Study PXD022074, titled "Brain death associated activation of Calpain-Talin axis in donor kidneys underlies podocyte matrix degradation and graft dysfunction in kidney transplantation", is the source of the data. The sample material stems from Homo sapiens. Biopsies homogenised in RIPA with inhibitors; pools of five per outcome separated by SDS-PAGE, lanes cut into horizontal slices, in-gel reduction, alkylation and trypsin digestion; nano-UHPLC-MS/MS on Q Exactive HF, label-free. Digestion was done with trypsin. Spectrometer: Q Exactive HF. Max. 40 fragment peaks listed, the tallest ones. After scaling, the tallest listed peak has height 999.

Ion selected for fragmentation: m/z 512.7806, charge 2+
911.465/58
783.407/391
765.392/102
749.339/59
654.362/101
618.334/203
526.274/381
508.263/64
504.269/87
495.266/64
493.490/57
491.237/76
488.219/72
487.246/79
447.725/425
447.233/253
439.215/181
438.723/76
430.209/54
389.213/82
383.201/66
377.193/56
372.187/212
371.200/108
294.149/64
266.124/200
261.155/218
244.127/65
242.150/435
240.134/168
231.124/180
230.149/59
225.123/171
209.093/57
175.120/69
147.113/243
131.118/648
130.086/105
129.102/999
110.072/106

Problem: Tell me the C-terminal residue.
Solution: Lysine, i.e. K.

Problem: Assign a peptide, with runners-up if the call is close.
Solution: LQEKHQNK - very strong

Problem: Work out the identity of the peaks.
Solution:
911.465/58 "y7"
783.407/391 "y6"
765.392/102 "y6-H2O"
749.339/59 "n/a"
654.362/101 "y5"
618.334/203 "b5-H2O"
526.274/381 "y4"
508.263/64 "y4-H2O"
504.269/87 "precursor-NH3 2+"
495.266/64 "n/a"
493.490/57 "n/a"
491.237/76 "n/a"
488.219/72 "n/a"
487.246/79 "n/a"
447.725/425 "y7-NH3 2+"
447.233/253 "y7-H2O 2+"
439.215/181 "n/a"
438.723/76 "n/a"
430.209/54 "n/a"
389.213/82 "y3"
383.201/66 "y6-H2O 2+"
377.193/56 "n/a"
372.187/212 "y3-NH3"
371.200/108 "y3-H2O"
294.149/64 "n/a"
266.124/200 "int HQ"
261.155/218 "y2"
244.127/65 "y2-NH3"
242.150/435 "b2"
240.134/168 "n/a"
231.124/180 "n/a"
230.149/59 "n/a"
225.123/171 "b2-NH3"
209.093/57 "n/a"
175.120/69 "n/a"
147.113/243 "y1"
131.118/648 "n/a"
130.086/105 "y1-NH3"
129.102/999 "y1-H2O"
110.072/106 "imm H"